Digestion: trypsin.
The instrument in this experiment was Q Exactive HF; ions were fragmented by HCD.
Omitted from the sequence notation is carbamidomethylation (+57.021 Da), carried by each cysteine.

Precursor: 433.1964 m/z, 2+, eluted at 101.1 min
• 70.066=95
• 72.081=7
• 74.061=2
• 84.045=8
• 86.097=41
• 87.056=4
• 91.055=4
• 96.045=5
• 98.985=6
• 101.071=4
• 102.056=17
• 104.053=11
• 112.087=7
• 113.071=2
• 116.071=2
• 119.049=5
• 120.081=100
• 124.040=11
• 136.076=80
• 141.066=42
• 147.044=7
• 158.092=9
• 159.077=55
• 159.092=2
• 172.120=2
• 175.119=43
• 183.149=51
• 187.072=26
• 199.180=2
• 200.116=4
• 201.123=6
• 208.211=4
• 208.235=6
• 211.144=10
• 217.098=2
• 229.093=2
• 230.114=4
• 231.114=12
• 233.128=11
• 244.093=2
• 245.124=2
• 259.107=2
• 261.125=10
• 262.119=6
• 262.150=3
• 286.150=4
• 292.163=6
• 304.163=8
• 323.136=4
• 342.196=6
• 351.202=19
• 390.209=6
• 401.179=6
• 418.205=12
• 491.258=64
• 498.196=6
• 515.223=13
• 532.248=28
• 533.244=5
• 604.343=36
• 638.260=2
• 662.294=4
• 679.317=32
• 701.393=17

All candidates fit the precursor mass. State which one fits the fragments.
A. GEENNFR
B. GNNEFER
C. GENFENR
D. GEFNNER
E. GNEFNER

(D)

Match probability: 98%
Labelled peaks: Imm-F (120.081) | a2 (159.077) | y1 (175.119) | y5 (679.317) | y4 (532.248) | b2 (187.072) | Imm-E (102.056) | y4-NH3 (515.223) | y3 (418.205) | y1-NH3 (158.092) | Imm-E-H2O (84.045) | y2 (304.163) | Imm-R-NH3 (112.087) | y3-NH3 (401.179) | Imm-N (87.056) | y2-H2O (286.150) | y5-NH3 (662.294)